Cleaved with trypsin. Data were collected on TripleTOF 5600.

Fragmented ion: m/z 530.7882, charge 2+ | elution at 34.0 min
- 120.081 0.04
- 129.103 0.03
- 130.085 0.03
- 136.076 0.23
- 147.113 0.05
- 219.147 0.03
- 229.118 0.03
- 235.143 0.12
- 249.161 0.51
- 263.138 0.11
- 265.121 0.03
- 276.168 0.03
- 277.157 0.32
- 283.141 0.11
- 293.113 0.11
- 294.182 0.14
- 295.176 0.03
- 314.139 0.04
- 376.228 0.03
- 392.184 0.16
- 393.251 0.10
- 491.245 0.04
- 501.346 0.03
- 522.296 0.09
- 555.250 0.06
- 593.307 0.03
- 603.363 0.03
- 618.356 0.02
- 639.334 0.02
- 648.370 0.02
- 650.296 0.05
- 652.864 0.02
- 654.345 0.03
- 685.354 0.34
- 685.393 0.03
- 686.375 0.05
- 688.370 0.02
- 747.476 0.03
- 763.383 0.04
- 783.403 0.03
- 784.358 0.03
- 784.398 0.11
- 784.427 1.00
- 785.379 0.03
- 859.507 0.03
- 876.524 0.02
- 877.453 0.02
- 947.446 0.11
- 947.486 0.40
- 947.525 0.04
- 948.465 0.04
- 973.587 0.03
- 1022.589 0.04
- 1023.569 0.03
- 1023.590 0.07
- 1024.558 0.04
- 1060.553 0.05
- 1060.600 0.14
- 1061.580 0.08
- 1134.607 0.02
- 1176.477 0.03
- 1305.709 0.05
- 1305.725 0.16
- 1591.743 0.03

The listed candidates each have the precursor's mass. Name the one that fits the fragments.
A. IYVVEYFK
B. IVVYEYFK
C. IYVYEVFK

Option C.

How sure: near certain
Peak annotations: 147.113 y1+, 294.182 y2+, 393.251 y3+, 522.296 y4+, 685.354 y5+, 784.427 y6+, 947.486 y7+, 277.157 b2+, 376.228 b3+, 129.103 y1-H2O+, 130.085 y1-NH3+, 249.161 a2+, 229.118 internal-EV, 235.143 internal-YV-CO, 263.138 internal-YV, 265.121 internal-YE-CO, 293.113 internal-YE, 392.184 internal-VYE, 555.250 internal-YVYE, 120.081 Imm-F, 136.076 Imm-Y